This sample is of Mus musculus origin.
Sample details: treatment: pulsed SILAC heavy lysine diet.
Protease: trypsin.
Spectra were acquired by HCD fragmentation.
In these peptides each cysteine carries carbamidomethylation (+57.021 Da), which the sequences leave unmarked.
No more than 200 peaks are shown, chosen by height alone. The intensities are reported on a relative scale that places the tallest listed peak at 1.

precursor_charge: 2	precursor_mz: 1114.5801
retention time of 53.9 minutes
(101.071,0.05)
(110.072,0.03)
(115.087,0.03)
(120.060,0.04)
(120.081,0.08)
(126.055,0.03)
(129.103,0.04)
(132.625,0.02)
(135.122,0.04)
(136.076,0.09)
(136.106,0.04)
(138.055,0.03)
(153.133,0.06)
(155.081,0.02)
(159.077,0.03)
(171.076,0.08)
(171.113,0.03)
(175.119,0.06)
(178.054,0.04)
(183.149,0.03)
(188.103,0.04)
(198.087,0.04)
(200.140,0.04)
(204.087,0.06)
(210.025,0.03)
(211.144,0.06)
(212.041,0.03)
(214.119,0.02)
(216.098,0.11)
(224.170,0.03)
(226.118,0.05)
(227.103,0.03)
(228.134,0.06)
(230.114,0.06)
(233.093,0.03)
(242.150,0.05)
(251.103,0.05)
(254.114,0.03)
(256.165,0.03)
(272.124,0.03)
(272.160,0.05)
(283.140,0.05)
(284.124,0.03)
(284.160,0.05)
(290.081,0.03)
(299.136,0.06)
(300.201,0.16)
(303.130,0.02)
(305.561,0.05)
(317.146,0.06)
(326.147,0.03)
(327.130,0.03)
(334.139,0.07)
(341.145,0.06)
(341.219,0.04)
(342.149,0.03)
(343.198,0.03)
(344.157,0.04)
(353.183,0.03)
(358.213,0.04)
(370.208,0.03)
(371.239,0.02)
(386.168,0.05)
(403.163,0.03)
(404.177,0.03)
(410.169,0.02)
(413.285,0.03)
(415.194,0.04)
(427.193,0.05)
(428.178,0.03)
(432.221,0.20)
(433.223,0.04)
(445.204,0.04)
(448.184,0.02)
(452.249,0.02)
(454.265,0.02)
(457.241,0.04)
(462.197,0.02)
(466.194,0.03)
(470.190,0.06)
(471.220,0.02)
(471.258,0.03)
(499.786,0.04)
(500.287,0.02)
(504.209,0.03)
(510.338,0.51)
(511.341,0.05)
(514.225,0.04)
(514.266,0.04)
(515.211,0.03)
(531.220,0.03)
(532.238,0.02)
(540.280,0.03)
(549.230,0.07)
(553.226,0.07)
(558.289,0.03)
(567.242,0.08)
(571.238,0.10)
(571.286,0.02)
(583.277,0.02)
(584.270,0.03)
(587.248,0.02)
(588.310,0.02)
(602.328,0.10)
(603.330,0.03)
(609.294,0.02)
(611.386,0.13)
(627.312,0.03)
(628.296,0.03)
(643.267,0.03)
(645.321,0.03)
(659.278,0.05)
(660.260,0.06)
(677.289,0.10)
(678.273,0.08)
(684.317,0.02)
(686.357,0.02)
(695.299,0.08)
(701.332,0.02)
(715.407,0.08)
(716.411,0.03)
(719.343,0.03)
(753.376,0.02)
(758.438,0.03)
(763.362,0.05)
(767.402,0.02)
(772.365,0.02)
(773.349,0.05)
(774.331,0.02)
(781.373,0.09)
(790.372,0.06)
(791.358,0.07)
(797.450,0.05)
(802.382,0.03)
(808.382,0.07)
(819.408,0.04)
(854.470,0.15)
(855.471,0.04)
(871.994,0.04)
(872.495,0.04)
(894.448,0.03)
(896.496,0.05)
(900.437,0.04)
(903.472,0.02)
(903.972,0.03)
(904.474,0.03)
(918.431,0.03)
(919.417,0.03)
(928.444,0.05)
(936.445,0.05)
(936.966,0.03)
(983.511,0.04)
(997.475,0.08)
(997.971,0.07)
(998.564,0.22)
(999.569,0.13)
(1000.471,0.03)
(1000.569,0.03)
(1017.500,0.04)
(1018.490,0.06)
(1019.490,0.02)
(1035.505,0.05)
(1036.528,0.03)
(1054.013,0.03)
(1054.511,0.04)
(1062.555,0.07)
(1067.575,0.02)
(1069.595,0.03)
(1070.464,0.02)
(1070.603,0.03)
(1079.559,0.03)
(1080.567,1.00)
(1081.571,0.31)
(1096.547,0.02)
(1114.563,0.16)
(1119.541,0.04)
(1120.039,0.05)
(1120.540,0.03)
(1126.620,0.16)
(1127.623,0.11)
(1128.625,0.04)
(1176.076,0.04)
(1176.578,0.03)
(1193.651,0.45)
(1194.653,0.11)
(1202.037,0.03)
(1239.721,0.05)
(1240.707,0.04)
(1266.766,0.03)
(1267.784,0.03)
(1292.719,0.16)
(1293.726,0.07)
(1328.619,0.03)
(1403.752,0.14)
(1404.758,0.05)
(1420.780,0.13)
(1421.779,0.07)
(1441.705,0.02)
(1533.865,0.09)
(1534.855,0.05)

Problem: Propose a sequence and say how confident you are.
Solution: YSTNTQIQVLPEGGETPIFK(+6.02) (confident, 99%)

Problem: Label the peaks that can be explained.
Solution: 1080.57 is y10+, 510.34 is y4+, 1193.65 is y11+, 1081.57 is y10+ isotope, 300.20 is y2+, 1292.72 is y12+, 854.47 is y8+, 1403.75 is y13-NH3+, 611.39 is y5+, 1420.78 is y13+, 1194.65 is y11+ isotope, 216.10 is internal-TN, 571.24 is internal-PEGGET, 677.29 is b6-H2O+, 136.08 is Imm-Y, 1533.87 is y14+, 120.08 is Imm-F, 678.27 is b6-NH3+, 695.30 is b6+, 567.24 is b5+, 791.36 is b7-NH3+, 808.38 is b7+, 1421.78 is y13+ isotope, 1062.56 is y10-H2O+, 1293.73 is y12+ isotope, 549.23 is b5-H2O+, 334.14 is b3-H2O+, 228.13 is internal-QV, 1018.49 is b9-NH3+, 153.13 is y1+, 230.11 is internal-TQ, 790.37 is b7-H2O+, 341.15 is internal-PEGG, 470.19 is internal-PEGGE, 211.14 is internal-LP, 317.15 is internal-TNT, 299.14 is internal-TNT-H2O, 251.10 is b2+, 242.15 is internal-QI, 1404.76 is y13-NH3+ isotope, 511.34 is y4+ isotope, 1035.51 is b9+, 101.07 is Imm-Q, 1534.86 is y14+ isotope, 797.45 is y7+, 936.45 is b8+, 341.22 is internal-IQV, 445.20 is internal-TNTQ, 198.09 is internal-TN-H2O, 200.14 is internal-QV-CO, 344.16 is internal-NTQ, 457.24 is internal-NTQI, 358.21 is internal-PIF, 136.11 is y1-NH3+, 1017.50 is b9-H2O+, 188.10 is internal-TN-CO, 983.51 is y9+, 855.47 is y8+ isotope, 135.12 is y1-H2O+, 183.15 is internal-LP-CO, 919.42 is b8-NH3+, 343.20 is internal-TQI, 233.09 is b2-H2O+, 404.18 is internal-STNT, 918.43 is b8-H2O+, 227.10 is internal-PE, 466.19 is b4+, 284.12 is internal-PEG, 342.15 is internal-PEGG isotope, 370.21 is internal-QIQ, 326.15 is internal-NTQ-H2O, 413.29 is y3+, 471.26 is internal-TQIQ, 448.18 is b4-H2O+, 303.13 is internal-STN, 1019.49 is b9-NH3+ isotope

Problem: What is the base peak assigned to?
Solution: That's y10+ at m/z 1080.567, in other words the last 10 residues (PEGGETPIFK), charge 1+.